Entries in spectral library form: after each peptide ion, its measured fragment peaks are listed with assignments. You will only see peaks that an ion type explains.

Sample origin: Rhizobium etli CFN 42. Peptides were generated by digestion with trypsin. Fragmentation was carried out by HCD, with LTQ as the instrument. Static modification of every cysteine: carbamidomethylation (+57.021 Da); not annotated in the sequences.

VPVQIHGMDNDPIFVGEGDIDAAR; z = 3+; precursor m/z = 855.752
mz 120.081 | i 15 | id Imm-F
mz 169.134 | i 6 | id a(2)
mz 175.120 | i 15 | id y(1)
mz 183.150 | i 13 | id internal-PI-28
mz 197.129 | i 7 | id b(2)
mz 211.145 | i 8 | id internal-PI
mz 246.157 | i 5 | id y(2)
mz 317.194 | i 16 | id y(3)
mz 358.213 | i 6 | id internal-PIF
mz 545.305 | i 15 | id y(5)
mz 594.775 | i 5 | id b(11)-18^2
mz 603.783 | i 41 | id b(11)^2
mz 652.310 | i 15 | id b(12)^2
mz 660.329 | i 7 | id y(6)
mz 674.401 | i 5 | id b(6)
mz 708.851 | i 8 | id b(13)^2
mz 717.354 | i 24 | id y(7)
mz 846.397 | i 17 | id y(8)
mz 903.418 | i 100 | id y(9)
mz 944.942 | i 6 | id b(18)-17^2
mz 953.470 | i 17 | id b(18)^2
mz 1002.487 | i 42 | id y(10)
mz 1149.555 | i 46 | id y(11)
mz 1206.559 | i 39 | id b(11)
mz 1359.701 | i 6 | id y(13)
mz 1416.701 | i 10 | id b(13)
ID confidence: 99%

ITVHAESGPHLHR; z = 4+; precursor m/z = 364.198
mz 110.072 | i 100 | id Imm-H
mz 155.082 | i 5 | id internal-GP
mz 173.093 | i 12 | id internal-AE-28
mz 173.129 | i 78 | id internal-TV-28
mz 175.119 | i 57 | id y(1)
mz 181.109 | i 16 | id internal-HA-28
mz 187.145 | i 6 | id a(2)
mz 201.087 | i 8 | id internal-AE
mz 201.124 | i 5 | id internal-TV
mz 209.104 | i 35 | id internal-HA
mz 237.135 | i 10 | id internal-VH
mz 281.664 | i 6 | id y(4)^2
mz 312.179 | i 36 | id y(2)
mz 320.137 | i 11 | id internal-HAE-18
mz 320.172 | i 5 | id internal-TVH-18
mz 330.191 | i 16 | id y(5)^2
mz 338.148 | i 6 | id internal-HAE
mz 338.183 | i 14 | id internal-TVH
mz 358.702 | i 15 | id y(6)^2
mz 380.861 | i 77 | id y(10)^3
mz 393.214 | i 5 | id y(7)-18^2
mz 402.218 | i 27 | id y(7)^2
mz 413.884 | i 4 | id y(11)^3
mz 425.263 | i 50 | id y(3)
mz 457.734 | i 13 | id y(8)-18^2
mz 466.739 | i 11 | id y(8)^2
mz 493.254 | i 6 | id y(9)-18^2
mz 502.258 | i 40 | id y(9)^2
mz 561.781 | i 5 | id y(10)-18^2
mz 562.322 | i 22 | id y(4)
mz 570.788 | i 30 | id y(10)^2
mz 659.374 | i 11 | id y(5)
mz 716.395 | i 10 | id y(6)
mz 803.428 | i 26 | id y(7)
mz 932.472 | i 26 | id y(8)
mz 1003.509 | i 24 | id y(9)
ID confidence: 99%